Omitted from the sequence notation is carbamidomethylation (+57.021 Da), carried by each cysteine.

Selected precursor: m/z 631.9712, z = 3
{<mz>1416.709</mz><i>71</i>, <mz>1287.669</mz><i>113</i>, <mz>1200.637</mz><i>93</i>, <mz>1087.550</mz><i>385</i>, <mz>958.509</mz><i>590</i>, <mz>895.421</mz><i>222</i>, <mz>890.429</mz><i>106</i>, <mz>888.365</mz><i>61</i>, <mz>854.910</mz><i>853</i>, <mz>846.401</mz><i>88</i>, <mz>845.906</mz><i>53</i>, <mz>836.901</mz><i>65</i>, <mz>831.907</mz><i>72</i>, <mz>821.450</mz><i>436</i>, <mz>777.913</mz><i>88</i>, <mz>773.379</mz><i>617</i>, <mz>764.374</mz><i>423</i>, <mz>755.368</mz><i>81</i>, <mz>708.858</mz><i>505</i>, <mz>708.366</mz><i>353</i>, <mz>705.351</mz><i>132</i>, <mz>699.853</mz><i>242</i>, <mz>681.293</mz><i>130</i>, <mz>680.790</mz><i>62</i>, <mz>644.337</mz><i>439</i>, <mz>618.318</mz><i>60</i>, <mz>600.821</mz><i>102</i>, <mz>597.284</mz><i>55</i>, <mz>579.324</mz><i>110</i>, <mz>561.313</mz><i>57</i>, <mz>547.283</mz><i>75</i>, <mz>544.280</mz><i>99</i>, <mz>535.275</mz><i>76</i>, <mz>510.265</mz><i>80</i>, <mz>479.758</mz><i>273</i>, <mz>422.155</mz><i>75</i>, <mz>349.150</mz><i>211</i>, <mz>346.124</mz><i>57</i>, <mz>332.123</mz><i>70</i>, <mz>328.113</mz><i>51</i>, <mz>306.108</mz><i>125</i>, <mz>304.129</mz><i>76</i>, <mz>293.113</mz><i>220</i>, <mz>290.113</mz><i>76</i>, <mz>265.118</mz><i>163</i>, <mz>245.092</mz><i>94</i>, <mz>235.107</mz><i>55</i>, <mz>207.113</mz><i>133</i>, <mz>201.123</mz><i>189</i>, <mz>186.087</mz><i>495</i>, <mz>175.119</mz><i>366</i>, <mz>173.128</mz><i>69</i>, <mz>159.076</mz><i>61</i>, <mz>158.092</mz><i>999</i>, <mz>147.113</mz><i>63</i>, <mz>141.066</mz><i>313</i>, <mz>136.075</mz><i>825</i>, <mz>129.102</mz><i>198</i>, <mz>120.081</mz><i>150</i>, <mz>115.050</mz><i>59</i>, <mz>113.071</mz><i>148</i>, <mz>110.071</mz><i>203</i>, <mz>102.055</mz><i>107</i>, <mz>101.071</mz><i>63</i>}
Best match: NAYEESLEHLET[+27.9949]FKR
Confidence: strong
Molecular formula: C83H124N22O29 | Monoisotopic mass: 1892.8905 Da | Explained intensity: 81% | Neutral mass: 1892.892 Da | Order taken from the database: T12-K14
Interpreted peaks:
  102.06 immonium E
  110.07 immonium H
  120.08 immonium F
  136.08 immonium Y
  158.09 a2
  173.13 int SL-CO
  175.12 y1
  186.09 b2
  201.12 int SL
  207.11 int AY-CO
  235.11 int AY
  265.12 int YE-CO
  293.11 int YE
  328.11 int EES-H2O
  332.12 b3-NH3
  346.12 int EES
  349.15 b3
  422.16 int YEE
  479.76 y7++
  535.28 y8-H2O++
  544.28 y8++
  561.31 y4-H2O
  579.32 y4
  600.82 y9++
  644.34 y10++
  699.85 y11-H2O++
  708.37 y5
  708.86 y11++
  764.37 y12-H2O++
  773.38 y12++
  821.45 y6
  845.91 y13-H2O++
  846.40 y13-NH3++
  854.91 y13++
  890.43 y14++
  958.51 y7
  1087.55 y8
  1200.64 y9
  1287.67 y10
  1416.71 y11

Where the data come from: The sample was prepared from Homo sapiens. Sample conditions: material: right atrium biopsy; clinical group: mitral valve regurgitation; fraction: 9. Digestion: trypsin. Recorded with HCD fragmentation (instrument: Q Exactive).